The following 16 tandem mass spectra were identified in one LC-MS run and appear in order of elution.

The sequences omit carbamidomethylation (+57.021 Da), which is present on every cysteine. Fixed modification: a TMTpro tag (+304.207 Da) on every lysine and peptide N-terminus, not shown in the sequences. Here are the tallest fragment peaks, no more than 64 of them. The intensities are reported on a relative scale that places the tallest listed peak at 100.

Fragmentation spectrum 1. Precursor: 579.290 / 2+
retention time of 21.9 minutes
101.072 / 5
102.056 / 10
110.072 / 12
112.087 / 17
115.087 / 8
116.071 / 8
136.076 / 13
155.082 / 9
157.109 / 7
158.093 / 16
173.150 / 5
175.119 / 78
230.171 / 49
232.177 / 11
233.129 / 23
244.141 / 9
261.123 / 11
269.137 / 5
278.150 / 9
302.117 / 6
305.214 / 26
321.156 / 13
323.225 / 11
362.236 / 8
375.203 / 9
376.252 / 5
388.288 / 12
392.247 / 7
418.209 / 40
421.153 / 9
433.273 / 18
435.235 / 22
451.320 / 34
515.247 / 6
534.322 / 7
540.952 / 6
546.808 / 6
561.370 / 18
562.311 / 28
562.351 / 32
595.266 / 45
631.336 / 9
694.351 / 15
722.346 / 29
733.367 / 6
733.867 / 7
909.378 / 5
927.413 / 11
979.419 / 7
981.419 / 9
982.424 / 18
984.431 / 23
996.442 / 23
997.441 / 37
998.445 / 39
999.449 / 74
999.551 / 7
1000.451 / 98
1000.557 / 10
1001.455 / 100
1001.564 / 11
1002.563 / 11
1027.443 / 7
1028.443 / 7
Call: GAECPYR picked at isotope +1
Match probability: 0.98
Alternative assignments: none
Bond coverage: 5 of 6
Observed mass: 1156.565 Da (M+1 peak)
Residues whose order the peaks leave open: P5-Y6
What each peak is: immonium E = 102.056, immonium R-NH3 = 112.087, immonium Y = 136.076, y1-H2O = 157.109, y1-NH3 = 158.093, y1 = 175.119, cleaved tag = 305.214, y2-NH3 = 321.156, b1 = 362.236, y3-NH3 = 418.209, internal-CPY = 421.153, b2 = 433.273, y3 = 435.235, a3 = 534.322, b3 = 562.311, y4 = 595.266, a4 = 694.351, b4 = 722.346

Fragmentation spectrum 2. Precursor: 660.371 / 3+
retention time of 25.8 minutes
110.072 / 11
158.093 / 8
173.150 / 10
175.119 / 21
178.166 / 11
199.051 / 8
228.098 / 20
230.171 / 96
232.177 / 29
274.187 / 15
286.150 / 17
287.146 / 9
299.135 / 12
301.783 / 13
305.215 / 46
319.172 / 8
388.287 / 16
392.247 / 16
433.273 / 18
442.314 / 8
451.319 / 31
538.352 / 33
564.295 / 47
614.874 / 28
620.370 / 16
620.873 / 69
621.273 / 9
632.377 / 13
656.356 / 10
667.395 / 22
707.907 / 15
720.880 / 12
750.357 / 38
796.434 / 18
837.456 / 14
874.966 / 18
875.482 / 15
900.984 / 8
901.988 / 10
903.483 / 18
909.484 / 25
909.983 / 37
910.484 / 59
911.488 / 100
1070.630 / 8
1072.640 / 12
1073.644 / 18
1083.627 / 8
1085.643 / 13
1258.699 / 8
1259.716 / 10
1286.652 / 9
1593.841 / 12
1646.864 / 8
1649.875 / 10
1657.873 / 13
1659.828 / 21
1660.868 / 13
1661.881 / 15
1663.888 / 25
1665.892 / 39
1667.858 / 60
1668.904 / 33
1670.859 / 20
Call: SGDADKEESK picked at isotope +1
Match probability: 0.99
Alternative assignments: none
Bond coverage: 7 of 9
Observed mass: 1978.091 Da (M+1 peak)
Residues whose order the peaks leave open: G2-D3, A4-D5
What each peak is: cleaved tag = 305.215, b1 = 392.247, y1 = 451.319, y2 = 538.352, b3 = 564.295, y5²⁺ = 614.874, b7²⁺ = 656.356, y3 = 667.395, y7²⁺ = 707.907, b8²⁺ = 720.880, b5 = 750.357, y4 = 796.434

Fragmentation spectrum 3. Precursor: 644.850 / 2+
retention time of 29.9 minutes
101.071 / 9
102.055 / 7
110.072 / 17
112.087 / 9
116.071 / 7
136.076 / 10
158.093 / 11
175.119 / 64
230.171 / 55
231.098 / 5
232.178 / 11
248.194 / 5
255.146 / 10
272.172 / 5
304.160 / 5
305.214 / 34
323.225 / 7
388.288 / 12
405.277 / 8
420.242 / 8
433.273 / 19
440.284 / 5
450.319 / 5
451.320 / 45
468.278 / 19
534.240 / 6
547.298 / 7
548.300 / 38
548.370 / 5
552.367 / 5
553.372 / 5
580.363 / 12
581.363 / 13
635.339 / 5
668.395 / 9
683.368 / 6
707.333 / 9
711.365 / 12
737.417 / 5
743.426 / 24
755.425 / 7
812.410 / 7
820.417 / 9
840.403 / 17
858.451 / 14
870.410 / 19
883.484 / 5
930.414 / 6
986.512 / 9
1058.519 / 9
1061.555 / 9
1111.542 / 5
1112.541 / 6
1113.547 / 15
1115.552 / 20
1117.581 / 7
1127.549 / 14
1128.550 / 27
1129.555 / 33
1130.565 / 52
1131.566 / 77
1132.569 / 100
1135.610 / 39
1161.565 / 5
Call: YISSQTER picked at isotope +1
Match probability: 0.99
Alternative assignments: none
Bond coverage: 7 of 7
Observed mass: 1287.685 Da (M+1 peak)
Residues whose order the peaks leave open: none
What each peak is: immonium Q = 101.071, immonium E = 102.055, immonium R-NH3 = 112.087, immonium Y = 136.076, y1-NH3 = 158.093, y1 = 175.119, y2 = 304.160, cleaved tag = 305.214, a1 = 440.284, b1 = 468.278, a2 = 553.372, b2 = 581.363, precursor-H2O²⁺ = 635.339, b3 = 668.395, y6 = 707.333, b4-H2O = 737.417, b4 = 755.425, y7 = 820.417, b5 = 883.484

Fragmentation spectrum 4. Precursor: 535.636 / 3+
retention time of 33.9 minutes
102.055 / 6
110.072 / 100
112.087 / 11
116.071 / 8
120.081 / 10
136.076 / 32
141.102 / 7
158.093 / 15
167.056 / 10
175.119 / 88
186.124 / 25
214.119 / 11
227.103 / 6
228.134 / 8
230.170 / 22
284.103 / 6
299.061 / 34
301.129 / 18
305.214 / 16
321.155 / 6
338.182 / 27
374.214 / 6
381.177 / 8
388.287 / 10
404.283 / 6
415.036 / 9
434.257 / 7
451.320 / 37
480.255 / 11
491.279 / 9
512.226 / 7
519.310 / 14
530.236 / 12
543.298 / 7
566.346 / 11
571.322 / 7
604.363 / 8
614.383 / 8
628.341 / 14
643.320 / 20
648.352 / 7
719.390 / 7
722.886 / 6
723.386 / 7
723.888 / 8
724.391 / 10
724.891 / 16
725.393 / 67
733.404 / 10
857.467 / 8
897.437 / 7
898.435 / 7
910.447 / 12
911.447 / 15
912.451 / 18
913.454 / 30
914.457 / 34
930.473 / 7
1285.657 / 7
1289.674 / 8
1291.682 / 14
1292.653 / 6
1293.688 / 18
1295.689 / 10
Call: VDEAYKDR picked at isotope +1
Match probability: 0.98
Alternative assignments: none
Bond coverage: 5 of 7
Observed mass: 1603.886 Da (M+1 peak)
Residues whose order the peaks leave open: Y5-D7
What each peak is: immonium E = 102.055, immonium R-NH3 = 112.087, immonium Y = 136.076, y1-NH3 = 158.093, y1 = 175.119, cleaved tag = 305.214, b1 = 404.283, y4-H2O²⁺ = 434.257, b2 = 519.310, y6²⁺ = 543.298, b3 = 648.352, b4 = 719.390

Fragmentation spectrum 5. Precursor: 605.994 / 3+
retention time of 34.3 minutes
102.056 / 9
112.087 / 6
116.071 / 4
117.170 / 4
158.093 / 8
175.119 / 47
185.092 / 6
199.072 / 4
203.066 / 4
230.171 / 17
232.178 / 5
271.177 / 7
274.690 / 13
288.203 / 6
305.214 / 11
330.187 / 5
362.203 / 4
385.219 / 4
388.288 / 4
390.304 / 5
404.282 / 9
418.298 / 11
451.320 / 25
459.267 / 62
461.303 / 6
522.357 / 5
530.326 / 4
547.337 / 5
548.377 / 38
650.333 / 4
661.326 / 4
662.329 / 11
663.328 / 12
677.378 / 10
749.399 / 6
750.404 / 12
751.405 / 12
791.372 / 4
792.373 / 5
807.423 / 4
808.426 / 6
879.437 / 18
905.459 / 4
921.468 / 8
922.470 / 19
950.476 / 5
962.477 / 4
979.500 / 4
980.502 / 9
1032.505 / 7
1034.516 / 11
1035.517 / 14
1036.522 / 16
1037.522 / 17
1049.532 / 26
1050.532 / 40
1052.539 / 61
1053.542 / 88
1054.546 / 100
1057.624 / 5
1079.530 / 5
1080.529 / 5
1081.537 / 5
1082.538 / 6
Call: VGSESDATTDPK picked at isotope +1
Match probability: 0.99
Alternative assignments: none
Bond coverage: 7 of 11
Observed mass: 1814.960 Da (M+1 peak)
Residues whose order the peaks leave open: S3-E4, S5-D6, T8-D10
What each peak is: immonium E = 102.056, y2²⁺ = 274.690, cleaved tag = 305.214, b1 = 404.282, y1 = 451.320, b2 = 461.303, b3-H2O = 530.326, y2 = 548.377, b4 = 677.378, b6 = 879.437, b7 = 950.476

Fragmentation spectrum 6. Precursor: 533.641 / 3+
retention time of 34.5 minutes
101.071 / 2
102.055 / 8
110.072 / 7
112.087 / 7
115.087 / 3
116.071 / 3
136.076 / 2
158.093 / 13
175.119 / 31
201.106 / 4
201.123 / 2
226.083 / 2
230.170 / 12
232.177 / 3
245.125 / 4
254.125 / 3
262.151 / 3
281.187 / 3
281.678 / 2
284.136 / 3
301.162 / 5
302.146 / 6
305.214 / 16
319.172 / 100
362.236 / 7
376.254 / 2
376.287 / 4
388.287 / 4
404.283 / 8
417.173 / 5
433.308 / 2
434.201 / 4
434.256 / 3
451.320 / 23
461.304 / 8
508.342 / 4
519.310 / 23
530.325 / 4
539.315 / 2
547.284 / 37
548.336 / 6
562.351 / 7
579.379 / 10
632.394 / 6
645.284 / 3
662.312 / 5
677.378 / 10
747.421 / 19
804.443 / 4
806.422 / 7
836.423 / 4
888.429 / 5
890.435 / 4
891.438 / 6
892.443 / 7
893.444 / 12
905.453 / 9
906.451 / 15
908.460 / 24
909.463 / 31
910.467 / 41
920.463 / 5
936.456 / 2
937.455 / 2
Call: GVSEENVQK picked at isotope +1
Match probability: 0.90
Alternative assignments: none
Bond coverage: 8 of 8
Observed mass: 1597.901 Da (M+1 peak)
Residues whose order the peaks leave open: none
What each peak is: immonium Q = 101.071, immonium E = 102.055, y2-NH3²⁺ = 281.678, cleaved tag = 305.214, b1 = 362.236, a2 = 433.308, y1 = 451.320, b2 = 461.304, b3-H2O = 530.325, b3 = 548.336, y2-NH3 = 562.351, y2 = 579.379, b4 = 677.378, b5 = 806.422, b6 = 920.463

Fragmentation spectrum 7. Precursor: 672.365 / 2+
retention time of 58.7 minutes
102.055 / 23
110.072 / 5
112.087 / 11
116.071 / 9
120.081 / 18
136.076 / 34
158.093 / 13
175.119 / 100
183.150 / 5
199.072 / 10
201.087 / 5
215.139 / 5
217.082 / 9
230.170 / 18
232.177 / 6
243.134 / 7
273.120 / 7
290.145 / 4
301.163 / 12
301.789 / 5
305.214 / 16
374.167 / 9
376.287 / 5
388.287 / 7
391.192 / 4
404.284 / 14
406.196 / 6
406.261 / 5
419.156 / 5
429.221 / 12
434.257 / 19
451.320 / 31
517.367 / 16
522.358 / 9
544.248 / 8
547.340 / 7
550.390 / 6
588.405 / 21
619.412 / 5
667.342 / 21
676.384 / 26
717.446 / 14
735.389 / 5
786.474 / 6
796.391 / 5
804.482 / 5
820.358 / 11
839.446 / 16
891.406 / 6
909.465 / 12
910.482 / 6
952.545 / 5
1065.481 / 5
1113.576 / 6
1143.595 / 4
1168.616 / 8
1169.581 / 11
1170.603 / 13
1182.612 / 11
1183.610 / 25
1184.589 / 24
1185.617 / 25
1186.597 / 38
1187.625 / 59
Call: EIEYLTDR picked at isotope +1
Match probability: 0.99
Alternative assignments: none
Bond coverage: 7 of 7
Observed mass: 1342.715 Da (M+1 peak)
Residues whose order the peaks leave open: none
What each peak is: immonium E = 102.055, immonium R-NH3 = 112.087, immonium Y = 136.076, y1-NH3 = 158.093, y1 = 175.119, y2-NH3 = 273.120, y2 = 290.145, cleaved tag = 305.214, y3-NH3 = 374.167, y3 = 391.192, internal-IEY = 406.196, a1 = 406.261, b1 = 434.257, b2 = 547.340, y5 = 667.342, b3 = 676.384, y6 = 796.391, b4 = 839.446, y7 = 909.465, b5 = 952.545, b7 = 1168.616

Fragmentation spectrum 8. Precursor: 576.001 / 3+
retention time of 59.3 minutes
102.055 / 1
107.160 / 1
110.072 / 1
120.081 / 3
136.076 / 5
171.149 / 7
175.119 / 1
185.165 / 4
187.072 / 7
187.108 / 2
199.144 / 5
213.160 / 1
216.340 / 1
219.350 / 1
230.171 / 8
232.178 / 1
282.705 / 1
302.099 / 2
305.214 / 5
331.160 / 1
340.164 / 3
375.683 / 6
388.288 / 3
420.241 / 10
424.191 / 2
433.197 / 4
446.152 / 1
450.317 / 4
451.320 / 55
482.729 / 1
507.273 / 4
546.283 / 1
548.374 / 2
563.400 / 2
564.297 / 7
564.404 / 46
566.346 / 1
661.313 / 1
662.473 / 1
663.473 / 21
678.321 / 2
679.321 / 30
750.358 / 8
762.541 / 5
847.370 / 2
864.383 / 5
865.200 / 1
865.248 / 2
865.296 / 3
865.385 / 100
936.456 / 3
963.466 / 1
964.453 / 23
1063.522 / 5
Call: DSGDADVVVLK
Match probability: 0.99
Alternative assignments: none
Bond coverage: 10 of 10
Observed mass: 1724.981 Da
Cleavage: one end was not made by the enzyme
Residues whose order the peaks leave open: none
What each peak is: internal-VV-CO = 171.149, internal-VL-CO = 185.165, internal-DA = 187.072, internal-VV = 199.144, internal-VL = 213.160, y2²⁺ = 282.705, internal-DAD = 302.099, cleaved tag = 305.214, b1 = 420.241, y1 = 451.320, b2 = 507.273, b3-H2O = 546.283, b3 = 564.297, y2 = 564.404, b4-H2O = 661.313, y3 = 663.473, b4 = 679.321, b5 = 750.358, y4 = 762.541, b6-H2O = 847.370, b6 = 865.385, a7 = 936.456, b7 = 964.453, b8 = 1063.522

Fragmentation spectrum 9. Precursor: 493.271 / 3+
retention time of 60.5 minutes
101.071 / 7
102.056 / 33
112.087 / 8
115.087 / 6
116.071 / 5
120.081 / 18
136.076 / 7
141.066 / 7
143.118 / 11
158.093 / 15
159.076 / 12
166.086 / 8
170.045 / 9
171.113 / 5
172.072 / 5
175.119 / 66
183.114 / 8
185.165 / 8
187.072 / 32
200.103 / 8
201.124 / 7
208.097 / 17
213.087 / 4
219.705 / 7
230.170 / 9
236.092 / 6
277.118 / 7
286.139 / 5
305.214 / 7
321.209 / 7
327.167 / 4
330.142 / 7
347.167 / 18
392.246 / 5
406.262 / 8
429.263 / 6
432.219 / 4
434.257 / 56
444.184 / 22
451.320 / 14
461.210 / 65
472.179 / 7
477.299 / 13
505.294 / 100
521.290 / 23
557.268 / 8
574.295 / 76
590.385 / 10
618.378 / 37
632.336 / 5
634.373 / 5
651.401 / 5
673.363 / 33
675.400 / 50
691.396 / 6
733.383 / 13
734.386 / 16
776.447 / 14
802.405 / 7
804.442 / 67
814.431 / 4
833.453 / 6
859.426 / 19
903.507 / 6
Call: EALGEVLNGDR picked at isotope +1
Match probability: 0.99
Alternative assignments: none
Bond coverage: 9 of 10
Observed mass: 1476.791 Da (M+1 peak)
Residues whose order the peaks leave open: G9-D10
What each peak is: immonium E = 102.056, immonium R-NH3 = 112.087, internal-LG-CO = 143.118, y1-NH3 = 158.093, internal-GE-CO = 159.076, internal-LG = 171.113, internal-NG = 172.072, y1 = 175.119, internal-GE = 187.072, internal-GEV = 286.139, cleaved tag = 305.214, y3-NH3 = 330.142, y3 = 347.167, a1 = 406.262, b1 = 434.257, y4-NH3 = 444.184, y4 = 461.210, a2 = 477.299, b2 = 505.294, y5-NH3 = 557.268, y5 = 574.295, a3 = 590.385, b3 = 618.378, y6 = 673.363, b4 = 675.400, a5 = 776.447, y7 = 802.405, b5 = 804.442, y8 = 859.426, b6 = 903.507

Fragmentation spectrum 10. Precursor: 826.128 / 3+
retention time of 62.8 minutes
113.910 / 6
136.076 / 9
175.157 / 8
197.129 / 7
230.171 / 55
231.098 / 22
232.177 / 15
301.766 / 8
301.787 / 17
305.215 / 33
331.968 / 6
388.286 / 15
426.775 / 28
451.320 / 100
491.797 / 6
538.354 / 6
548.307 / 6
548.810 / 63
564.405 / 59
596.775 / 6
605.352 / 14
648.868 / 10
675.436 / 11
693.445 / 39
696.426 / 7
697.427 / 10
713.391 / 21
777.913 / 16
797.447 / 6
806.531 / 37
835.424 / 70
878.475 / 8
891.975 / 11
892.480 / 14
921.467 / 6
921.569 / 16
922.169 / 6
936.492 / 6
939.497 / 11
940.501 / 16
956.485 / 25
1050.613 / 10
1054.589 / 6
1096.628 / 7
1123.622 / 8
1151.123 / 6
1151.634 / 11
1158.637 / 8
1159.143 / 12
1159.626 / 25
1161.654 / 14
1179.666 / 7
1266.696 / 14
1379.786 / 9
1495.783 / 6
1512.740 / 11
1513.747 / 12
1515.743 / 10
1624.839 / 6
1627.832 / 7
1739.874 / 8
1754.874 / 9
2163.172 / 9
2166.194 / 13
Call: KDEDLSEEDLELK picked at isotope +1
Match probability: 0.99
Alternative assignments: none
Bond coverage: 10 of 12
Observed mass: 2475.362 Da (M+1 peak)
Residues whose order the peaks leave open: K1-D2, E3-D4
What each peak is: cleaved tag = 305.215, b2²⁺ = 426.775, y1 = 451.320, b4²⁺ = 548.810, y2 = 564.405, b5²⁺ = 605.352, b6²⁺ = 648.868, y3-H2O = 675.436, y3 = 693.445, b7²⁺ = 713.391, b8²⁺ = 777.913, y4 = 806.531, b9²⁺ = 835.424, b10²⁺ = 891.975, b10²⁺ iso1 = 892.480, y5 = 921.569, b11²⁺ = 956.485, y6 = 1050.613, b4 = 1096.628

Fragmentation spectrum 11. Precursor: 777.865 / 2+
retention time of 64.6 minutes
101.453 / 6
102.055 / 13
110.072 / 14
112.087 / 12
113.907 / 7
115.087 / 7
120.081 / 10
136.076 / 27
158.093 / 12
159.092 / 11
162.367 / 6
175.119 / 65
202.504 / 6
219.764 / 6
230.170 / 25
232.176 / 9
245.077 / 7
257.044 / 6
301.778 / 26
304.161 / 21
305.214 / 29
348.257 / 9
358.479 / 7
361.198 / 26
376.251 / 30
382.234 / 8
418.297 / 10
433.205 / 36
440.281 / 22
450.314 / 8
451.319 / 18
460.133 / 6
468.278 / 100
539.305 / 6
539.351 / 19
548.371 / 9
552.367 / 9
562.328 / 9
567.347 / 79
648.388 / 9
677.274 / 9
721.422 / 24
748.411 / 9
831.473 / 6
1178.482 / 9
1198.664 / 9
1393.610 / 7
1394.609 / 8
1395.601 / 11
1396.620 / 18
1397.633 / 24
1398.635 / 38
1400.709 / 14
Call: AWWEEDEER picked at isotope +1
Match probability: 0.99
Alternative assignments: none
Bond coverage: 7 of 8
Observed mass: 1553.715 Da (M+1 peak)
Residues whose order the peaks leave open: E5-D6
What each peak is: immonium E = 102.055, immonium R-NH3 = 112.087, y1-NH3 = 158.093, immonium W = 159.092, y1 = 175.119, y2 = 304.161, cleaved tag = 305.214, a1 = 348.257, b1 = 376.251, y3 = 433.205, b2 = 562.328, y5 = 677.274, b3 = 748.411, y8 = 1178.482

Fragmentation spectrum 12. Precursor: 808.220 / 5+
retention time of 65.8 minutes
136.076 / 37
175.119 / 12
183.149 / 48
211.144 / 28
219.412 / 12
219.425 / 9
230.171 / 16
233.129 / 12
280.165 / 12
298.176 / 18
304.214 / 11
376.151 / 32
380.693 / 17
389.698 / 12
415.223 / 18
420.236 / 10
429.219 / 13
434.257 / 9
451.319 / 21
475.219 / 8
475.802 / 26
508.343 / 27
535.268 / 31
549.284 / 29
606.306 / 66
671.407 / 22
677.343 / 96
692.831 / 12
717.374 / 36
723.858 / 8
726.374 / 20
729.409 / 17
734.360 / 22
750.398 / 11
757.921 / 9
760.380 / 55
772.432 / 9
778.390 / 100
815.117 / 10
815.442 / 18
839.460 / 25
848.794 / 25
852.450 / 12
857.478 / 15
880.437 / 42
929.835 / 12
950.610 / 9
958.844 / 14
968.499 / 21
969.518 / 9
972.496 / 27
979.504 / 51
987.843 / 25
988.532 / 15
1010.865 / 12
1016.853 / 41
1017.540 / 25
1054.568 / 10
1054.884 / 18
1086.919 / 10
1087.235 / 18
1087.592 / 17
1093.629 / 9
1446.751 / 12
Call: DDAATPLSSSDQTQETETKEVEDTIEKR picked at isotope +1
Match probability: 0.95
Alternative assignments: none
Bond coverage: 17 of 27
Observed mass: 4036.064 Da (M+1 peak)
Residues whose order the peaks leave open: D11-Q12, T16-D23, T24-E26
What each peak is: y1 = 175.119, internal-PL-CO = 183.149, internal-PL = 211.144, internal-PLS-H2O = 280.165, internal-PLS = 298.176, y2²⁺ = 304.214, b1 = 420.236, y5²⁺ = 475.802, b2 = 535.268, b3 = 606.306, b4 = 677.343, y13³⁺ = 729.409, a5 = 750.398, b5-H2O = 760.380, y14³⁺ = 772.432, b5 = 778.390, y15³⁺ = 815.117, y16³⁺ = 848.794, y18³⁺ = 929.835, y5 = 950.610, y19³⁺ = 958.844, y20³⁺ = 987.843, b7 = 988.532, y21³⁺ = 1016.853, y22³⁺ = 1054.568, y23³⁺ = 1086.919, y13²⁺ = 1093.629

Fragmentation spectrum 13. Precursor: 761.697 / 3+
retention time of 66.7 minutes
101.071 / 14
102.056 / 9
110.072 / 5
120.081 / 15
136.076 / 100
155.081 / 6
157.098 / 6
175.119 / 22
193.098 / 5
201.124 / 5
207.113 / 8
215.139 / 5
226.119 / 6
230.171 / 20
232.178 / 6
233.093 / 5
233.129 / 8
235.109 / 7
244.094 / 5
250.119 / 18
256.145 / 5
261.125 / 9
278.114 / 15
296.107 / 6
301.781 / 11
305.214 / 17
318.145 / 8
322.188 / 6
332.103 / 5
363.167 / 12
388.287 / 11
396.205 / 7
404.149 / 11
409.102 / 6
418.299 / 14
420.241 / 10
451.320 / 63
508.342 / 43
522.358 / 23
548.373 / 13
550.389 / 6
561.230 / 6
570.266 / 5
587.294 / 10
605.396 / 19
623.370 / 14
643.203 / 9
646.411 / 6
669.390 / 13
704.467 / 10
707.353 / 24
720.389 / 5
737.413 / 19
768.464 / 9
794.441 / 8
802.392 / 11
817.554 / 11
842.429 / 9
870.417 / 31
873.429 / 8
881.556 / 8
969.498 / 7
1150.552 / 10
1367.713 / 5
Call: DTEGYVYGGYASQPWER picked at isotope +1
Match probability: 0.99
Alternative assignments: none
Bond coverage: 7 of 16
Observed mass: 2282.069 Da (M+1 peak)
Residues whose order the peaks leave open: T2-G4, V6-Y10, S12-Q13, P14-E16
What each peak is: immonium Q = 101.071, immonium E = 102.056, immonium Y = 136.076, y1 = 175.119, internal-YGG = 278.114, cleaved tag = 305.214, b1 = 420.241, y4-NH3 = 570.266, y4 = 587.294, b4 = 707.353, y6 = 802.392, b5 = 870.417, y7 = 873.429

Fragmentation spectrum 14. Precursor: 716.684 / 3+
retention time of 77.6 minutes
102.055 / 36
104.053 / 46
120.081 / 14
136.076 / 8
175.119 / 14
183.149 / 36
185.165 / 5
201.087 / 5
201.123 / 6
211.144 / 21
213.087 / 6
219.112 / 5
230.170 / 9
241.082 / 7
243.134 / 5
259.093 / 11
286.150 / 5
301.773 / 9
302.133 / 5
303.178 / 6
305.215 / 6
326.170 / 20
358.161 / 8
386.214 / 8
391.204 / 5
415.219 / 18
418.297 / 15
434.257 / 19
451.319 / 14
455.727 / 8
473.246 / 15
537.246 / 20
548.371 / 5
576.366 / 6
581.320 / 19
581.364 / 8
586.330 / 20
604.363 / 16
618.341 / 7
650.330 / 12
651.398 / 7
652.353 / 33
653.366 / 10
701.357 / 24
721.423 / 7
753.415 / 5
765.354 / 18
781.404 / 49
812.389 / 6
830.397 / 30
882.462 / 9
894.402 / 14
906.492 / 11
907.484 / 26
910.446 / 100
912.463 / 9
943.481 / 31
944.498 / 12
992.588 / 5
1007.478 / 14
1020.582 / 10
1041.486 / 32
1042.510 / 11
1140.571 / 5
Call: EFAEEMVLEDISM[+15.9949]QR picked at isotope +1
Match probability: 0.99
Alternative assignments: none
Bond coverage: 13 of 14
Observed mass: 2147.030 Da (M+1 peak)
Residues whose order the peaks leave open: S12-M13
What each peak is: immonium E = 102.055, immonium M = 104.053, immonium F = 120.081, y1 = 175.119, internal-AE = 201.087, internal-IS = 201.123, internal-FA = 219.112, internal-EE-H2O = 241.082, internal-LE = 243.134, internal-EE = 259.093, y2-NH3 = 286.150, y2 = 303.178, cleaved tag = 305.215, internal-LED = 358.161, y3-CH4SO = 386.214, b1 = 434.257, y4-CH4SO = 473.246, y4 = 537.246, b2 = 581.320, y5-CH4SO = 586.330, y5 = 650.330, b3 = 652.353, y6-CH4SO = 701.357, y6 = 765.354, b4 = 781.404, y7-CH4SO = 830.397, y7 = 894.402, b5 = 910.446, y8-CH4SO = 943.481, y8 = 1007.478, b6 = 1041.486, b7 = 1140.571

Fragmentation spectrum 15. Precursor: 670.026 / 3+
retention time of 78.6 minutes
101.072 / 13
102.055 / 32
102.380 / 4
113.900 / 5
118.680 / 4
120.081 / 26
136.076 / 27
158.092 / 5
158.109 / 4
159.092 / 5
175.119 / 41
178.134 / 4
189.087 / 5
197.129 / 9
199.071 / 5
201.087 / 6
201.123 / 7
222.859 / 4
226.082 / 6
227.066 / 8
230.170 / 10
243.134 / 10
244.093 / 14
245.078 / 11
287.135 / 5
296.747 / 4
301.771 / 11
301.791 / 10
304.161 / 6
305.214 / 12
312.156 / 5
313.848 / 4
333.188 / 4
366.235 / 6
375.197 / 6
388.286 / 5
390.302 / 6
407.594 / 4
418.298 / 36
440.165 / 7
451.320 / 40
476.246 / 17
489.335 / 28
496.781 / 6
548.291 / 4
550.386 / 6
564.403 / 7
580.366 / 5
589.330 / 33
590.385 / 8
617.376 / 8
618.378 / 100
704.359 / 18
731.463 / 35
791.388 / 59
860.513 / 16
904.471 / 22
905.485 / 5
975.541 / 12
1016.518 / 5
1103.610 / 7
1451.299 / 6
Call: IAELEDQLSDLTAER picked at isotope +1
Match probability: 0.99
Alternative assignments: none
Bond coverage: 14 of 14
Observed mass: 2007.056 Da (M+1 peak)
Residues whose order the peaks leave open: none
What each peak is: immonium Q = 101.072, immonium E = 102.055, y1-NH3 = 158.092, y1 = 175.119, internal-AE = 201.087, internal-LS = 201.123, internal-ED-H2O = 227.066, internal-EL = 243.134, internal-DQ = 244.093, internal-ED = 245.078, y2-NH3 = 287.135, y2 = 304.161, cleaved tag = 305.214, y3 = 375.197, a1 = 390.302, b1 = 418.298, y4 = 476.246, b2 = 489.335, y5 = 589.330, a3 = 590.385, b3 = 618.378, y6 = 704.359, b4 = 731.463, y7 = 791.388, b5 = 860.513, y8 = 904.471, b6 = 975.541

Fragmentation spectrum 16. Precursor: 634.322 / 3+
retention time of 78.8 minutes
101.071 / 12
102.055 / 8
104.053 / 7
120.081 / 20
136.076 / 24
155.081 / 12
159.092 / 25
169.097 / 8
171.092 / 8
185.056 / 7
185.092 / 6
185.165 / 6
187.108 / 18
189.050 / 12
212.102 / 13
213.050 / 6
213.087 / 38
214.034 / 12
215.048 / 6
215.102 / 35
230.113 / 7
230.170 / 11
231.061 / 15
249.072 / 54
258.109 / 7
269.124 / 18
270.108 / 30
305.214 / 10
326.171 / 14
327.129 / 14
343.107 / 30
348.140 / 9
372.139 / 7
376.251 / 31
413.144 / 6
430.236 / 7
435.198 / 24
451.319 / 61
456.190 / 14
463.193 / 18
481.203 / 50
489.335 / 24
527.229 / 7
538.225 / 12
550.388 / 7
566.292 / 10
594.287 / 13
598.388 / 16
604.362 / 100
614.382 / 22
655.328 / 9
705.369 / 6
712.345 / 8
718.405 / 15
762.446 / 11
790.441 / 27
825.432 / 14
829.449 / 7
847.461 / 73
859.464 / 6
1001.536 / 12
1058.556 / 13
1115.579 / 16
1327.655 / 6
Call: ALDWGPGGGPDLIVDD
Match probability: 0.99
Alternative assignments: none
Bond coverage: 11 of 15
Observed mass: 1899.944 Da
Cleavage: one end was not made by the enzyme
Residues whose order the peaks leave open: P6-G7, P10-D11
What each peak is: immonium W = 159.092, internal-GPG = 212.102, y2-H2O = 231.061, y2 = 249.072, internal-GPGG = 269.124, internal-GPD = 270.108, cleaved tag = 305.214, internal-PDL = 326.171, internal-GGPD = 327.129, y3 = 348.140, b1 = 376.251, internal-DWGP = 456.190, internal-PGGGPD = 481.203, b2 = 489.335, b3 = 604.362, a4 = 762.446, b4 = 790.441, b5-H2O = 829.449, b5 = 847.461, b7 = 1001.536, b8 = 1058.556, b9 = 1115.579, b11 = 1327.655

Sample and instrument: The sample under study is from Arabidopsis thaliana. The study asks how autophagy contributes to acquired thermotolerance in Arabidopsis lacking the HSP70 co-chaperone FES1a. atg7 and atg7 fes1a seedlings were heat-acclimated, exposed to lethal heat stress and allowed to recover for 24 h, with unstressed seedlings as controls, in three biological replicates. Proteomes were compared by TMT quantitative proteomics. Conditions of this sample: material: seedlings; medium: MS solid medium. Enzyme: trypsin. Data were collected with HCD fragmentation on Q Exactive HF.